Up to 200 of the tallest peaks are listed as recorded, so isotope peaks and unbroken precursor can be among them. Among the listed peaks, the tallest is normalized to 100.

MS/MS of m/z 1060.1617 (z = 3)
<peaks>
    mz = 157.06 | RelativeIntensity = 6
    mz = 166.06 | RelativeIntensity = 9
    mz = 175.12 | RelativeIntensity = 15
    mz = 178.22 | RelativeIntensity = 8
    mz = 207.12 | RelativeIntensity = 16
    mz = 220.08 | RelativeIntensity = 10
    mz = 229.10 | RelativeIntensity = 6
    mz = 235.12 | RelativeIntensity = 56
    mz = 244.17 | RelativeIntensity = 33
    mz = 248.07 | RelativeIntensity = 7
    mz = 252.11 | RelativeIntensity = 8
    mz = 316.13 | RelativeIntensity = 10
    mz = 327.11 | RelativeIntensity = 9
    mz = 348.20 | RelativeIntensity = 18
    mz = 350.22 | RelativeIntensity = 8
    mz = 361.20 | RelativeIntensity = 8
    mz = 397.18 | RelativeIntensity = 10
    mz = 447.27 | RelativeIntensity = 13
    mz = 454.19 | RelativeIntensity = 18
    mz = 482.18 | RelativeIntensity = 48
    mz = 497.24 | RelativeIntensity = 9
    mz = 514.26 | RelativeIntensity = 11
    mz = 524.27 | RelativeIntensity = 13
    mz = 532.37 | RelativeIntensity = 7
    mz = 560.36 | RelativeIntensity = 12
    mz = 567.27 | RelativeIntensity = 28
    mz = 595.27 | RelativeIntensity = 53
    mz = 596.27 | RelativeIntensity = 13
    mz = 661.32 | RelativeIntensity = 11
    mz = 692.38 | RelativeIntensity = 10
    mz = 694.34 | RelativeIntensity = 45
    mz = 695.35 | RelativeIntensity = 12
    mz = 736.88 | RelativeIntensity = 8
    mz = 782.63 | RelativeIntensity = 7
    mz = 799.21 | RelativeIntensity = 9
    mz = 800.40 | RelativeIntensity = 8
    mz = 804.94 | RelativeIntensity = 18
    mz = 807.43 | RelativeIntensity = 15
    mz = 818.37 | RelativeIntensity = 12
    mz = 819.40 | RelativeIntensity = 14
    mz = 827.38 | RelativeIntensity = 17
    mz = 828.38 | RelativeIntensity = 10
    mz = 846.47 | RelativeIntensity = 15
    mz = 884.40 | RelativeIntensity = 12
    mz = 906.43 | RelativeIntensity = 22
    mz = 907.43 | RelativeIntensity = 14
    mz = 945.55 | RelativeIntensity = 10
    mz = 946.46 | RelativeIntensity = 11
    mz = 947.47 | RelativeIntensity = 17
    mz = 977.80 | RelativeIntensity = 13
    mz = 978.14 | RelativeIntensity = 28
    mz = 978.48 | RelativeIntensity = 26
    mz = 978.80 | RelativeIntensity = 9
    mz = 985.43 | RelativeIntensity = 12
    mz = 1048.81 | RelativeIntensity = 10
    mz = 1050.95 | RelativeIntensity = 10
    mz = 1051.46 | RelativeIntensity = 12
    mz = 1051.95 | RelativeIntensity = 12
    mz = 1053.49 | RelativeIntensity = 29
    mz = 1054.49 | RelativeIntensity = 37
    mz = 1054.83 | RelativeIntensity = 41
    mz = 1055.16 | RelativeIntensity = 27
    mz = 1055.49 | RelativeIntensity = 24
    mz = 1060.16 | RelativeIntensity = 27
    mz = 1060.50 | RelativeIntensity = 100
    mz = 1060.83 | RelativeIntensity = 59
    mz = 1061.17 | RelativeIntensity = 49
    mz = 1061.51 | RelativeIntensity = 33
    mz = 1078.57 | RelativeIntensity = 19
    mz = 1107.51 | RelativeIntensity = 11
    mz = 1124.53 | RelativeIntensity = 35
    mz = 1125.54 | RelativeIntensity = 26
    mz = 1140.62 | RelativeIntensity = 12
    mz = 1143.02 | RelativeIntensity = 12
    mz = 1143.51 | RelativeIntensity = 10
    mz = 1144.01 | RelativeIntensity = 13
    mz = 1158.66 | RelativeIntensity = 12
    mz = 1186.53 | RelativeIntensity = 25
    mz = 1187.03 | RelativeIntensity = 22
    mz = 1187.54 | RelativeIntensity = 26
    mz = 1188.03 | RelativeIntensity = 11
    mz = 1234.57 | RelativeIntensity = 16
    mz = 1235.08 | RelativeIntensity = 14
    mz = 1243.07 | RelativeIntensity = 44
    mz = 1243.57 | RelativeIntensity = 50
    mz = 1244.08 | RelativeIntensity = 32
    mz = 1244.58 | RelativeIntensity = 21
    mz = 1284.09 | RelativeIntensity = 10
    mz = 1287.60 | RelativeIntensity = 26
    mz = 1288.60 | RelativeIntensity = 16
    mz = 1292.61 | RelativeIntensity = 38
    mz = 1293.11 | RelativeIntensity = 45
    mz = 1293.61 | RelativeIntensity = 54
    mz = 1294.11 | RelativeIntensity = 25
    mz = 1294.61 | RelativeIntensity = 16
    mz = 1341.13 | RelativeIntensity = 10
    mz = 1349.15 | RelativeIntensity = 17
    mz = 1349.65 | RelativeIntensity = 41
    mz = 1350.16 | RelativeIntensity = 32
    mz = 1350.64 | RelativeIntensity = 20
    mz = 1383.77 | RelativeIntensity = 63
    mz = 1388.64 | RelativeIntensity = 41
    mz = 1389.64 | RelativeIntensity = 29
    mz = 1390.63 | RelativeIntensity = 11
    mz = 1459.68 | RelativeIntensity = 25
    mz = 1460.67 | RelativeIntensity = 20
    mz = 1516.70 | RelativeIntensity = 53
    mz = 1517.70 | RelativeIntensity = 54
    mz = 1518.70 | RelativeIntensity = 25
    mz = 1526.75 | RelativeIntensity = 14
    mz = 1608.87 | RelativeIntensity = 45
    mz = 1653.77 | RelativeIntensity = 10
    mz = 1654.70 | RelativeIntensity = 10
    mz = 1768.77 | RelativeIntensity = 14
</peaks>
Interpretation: C(cam)SPHLVLSALMSDNHGATYAFSGTHYWR
Estimated confidence: secure, 99%
Modifications: carbamidomethylation on C1; Formula: C141H204N40O41S2; Mass error: +2.6 ppm; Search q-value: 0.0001; Observed mass: 3177.463 Da; Residues whose order the peaks leave open: C1-S2, P3-H4, S12-D13, G23-T24
Fragment ions:
- 175.12: y1
- 207.12: internal-PH-CO
- 220.08: a2
- 235.12: internal-PH
- 248.07: b2
- 252.11: internal-NH
- 327.11: b3-H2O
- 348.20: internal-PHL
- 350.22: internal-HLV
- 361.20: y2
- 447.27: internal-PHLV
- 454.19: a4
- 482.18: b4
- 524.27: y3
- 560.36: internal-PHLVL
- 567.27: a5
- 595.27: b5
- 596.27: b5 isotope
- 661.32: y4
- 694.34: b6
- 807.43: b7
- 818.37: y14-H2O 2+
- 819.40: y6
- 827.38: y14 2+
- 884.40: y15 2+
- 906.43: y7
- 907.43: y7 isotope
- 946.46: b18 2+
- 947.47: b9-H2O
- 985.43: y17 2+
- 1050.95: y18 2+
- 1051.46: y18 2+ isotope
- 1051.95: y18 2+ 2nd isotope
- 1053.49: y8
- 1054.49: prec-NH3 3+
- 1054.83: prec-NH3 3+ isotope
- 1055.16: prec-NH3 3+ 2nd isotope
- 1055.49: prec-NH3 3+ 3rd isotope
- 1060.16: prec 3+
- 1078.57: b10
- 1107.51: y19 2+
- 1124.53: y9
- 1125.54: y9 isotope
- 1143.02: y20 2+
- 1143.51: y20 2+ isotope
- 1144.01: y20 2+ 2nd isotope
- 1186.53: y21 2+
- 1187.03: y21 2+ isotope
- 1187.54: y21 2+ 2nd isotope
- 1234.57: y22-NH3 2+
- 1235.08: y22-NH3 2+ isotope
- 1243.07: y22 2+
- 1243.57: y22 2+ isotope
- 1244.08: y22 2+ 2nd isotope
- 1244.58: y22 2+ 3rd isotope
- 1284.09: y23-NH3 2+
- 1287.60: y10
- 1288.60: y10 isotope
- 1292.61: y23 2+
- 1293.11: y23 2+ isotope
- 1293.61: y23 2+ 2nd isotope
- 1294.11: y23 2+ 3rd isotope
- 1349.15: y24 2+
- 1349.65: y24 2+ isotope
- 1350.16: y24 2+ 2nd isotope
- 1388.64: y11
- 1389.64: y11 isotope
- 1459.68: y12
- 1460.67: y12 isotope
- 1516.70: y13
- 1517.70: y13 isotope
- 1518.70: y13 2nd isotope
- 1653.77: y14

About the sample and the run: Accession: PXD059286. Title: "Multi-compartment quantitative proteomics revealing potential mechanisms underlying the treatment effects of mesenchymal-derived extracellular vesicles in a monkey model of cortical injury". This one is from Macaca mulatta. Conditions of this sample: material: depleted plasma; health: cortical injury of primary motor cortex; time: 14 days after injury (before second infusion). Proteins were subjected to digestion with trypsin. Spectra from Orbitrap Fusion Lumos, fragmentation method HCD.